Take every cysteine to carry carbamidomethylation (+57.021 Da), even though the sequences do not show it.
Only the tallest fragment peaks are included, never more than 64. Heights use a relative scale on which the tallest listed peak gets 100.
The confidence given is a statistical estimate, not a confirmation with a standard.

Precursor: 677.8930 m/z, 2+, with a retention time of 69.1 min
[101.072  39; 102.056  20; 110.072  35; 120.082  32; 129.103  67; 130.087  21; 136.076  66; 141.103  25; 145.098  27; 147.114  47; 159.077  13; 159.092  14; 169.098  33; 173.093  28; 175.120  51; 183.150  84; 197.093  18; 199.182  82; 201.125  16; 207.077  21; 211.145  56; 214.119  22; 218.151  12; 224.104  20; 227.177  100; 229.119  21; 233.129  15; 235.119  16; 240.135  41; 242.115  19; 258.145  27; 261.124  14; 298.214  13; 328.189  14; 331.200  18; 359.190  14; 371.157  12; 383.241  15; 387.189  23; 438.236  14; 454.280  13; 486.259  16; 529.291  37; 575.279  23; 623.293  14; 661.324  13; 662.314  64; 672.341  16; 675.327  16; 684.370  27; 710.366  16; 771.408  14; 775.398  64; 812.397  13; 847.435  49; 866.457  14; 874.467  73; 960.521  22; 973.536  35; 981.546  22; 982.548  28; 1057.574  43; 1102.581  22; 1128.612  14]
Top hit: LLAPLYTEAHVK [secure, 99%]
Mods: none
Molecular formula: C64H103N15O17
Theoretical neutral mass: 1353.7656 Da
Mass error: +4.3 ppm
Explained intensity: 35%
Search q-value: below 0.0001
Protein match: Gcn1p (GCN1, A0A1D8PIR2)
Species: Candida albicans
Measured neutral mass: 1353.771 Da
Fragment matches:
- 147.114: y1
- 383.241: y3
- 454.280: y4
- 684.370: y6
- 847.435: y7
- 960.521: y8
- 1057.574: y9
- 529.291: y9²⁺
- 1128.612: y10
- 227.177: b2
- 298.214: b3
- 129.103: y1-H2O
- 130.087: y1-NH3
- 199.182: a2
- 102.056: E immonium
- 110.072: H immonium
- 136.076: Y immonium

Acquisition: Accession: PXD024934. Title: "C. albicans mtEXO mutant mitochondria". Sample from Candida albicans. The sample: material: isolated mitochondria; extract: FASP trypsin digest. Enzymatic digestion was performed using trypsin. MS instrument: LTQ Orbitrap Elite | fragmentation: HCD.